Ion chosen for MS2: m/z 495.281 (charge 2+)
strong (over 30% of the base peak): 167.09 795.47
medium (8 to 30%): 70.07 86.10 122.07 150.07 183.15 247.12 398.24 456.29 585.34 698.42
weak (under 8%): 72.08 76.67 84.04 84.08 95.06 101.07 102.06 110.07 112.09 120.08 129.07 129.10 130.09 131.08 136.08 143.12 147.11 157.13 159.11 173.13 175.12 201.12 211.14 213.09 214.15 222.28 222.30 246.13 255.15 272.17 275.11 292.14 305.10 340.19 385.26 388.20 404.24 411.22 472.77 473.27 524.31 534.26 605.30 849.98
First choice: [Carbamidomethyl]-HPLEALPR
Assignment confidence: low
Runners-up: H[Carbamidomethyl]PLEALPR (very low)
The peaks do not settle the modification site.
Protein match: Elongation factor 1-gamma (BJF96_g5925, A0A2J8CL00)
Protein positions: 249-256
Fragment annotation, taking the likeliest candidate:
- Imm-P, 70.07
- Imm-E-H2O, 84.04
- Imm-L/I, 86.10
- Imm-E, 102.06
- Imm-H, 110.07
- Imm-R-NH3, 112.09
- a1, 167.09
- y1, 175.12
- int PL-CO, 183.15
- int PL, 211.14
- y2-NH3, 255.15
- y2, 272.17
- b2, 292.14
- int PLE, 340.19
- y3, 385.26
- y7^2, 398.24
- int PLEA, 411.22
- y4, 456.29
- int PLEAL, 524.31
- b4, 534.26
- y5, 585.34
- b5, 605.30
- y6, 698.42
- y7, 795.47

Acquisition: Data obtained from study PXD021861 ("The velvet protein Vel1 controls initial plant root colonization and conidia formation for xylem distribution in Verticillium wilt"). Origin (species): Verticillium dahliae JR2. Sample details: strain: JR2; material: mycelium; medium: potato dextrose medium; time: 72 h growth; extract: GFP-Trap affinity pull-down. Cleaved with trypsin. The measurements were made on Q Exactive HF. These are deconvoluted peaks, so an ion of higher charge, the precursor included, can appear at its 1+ m/z.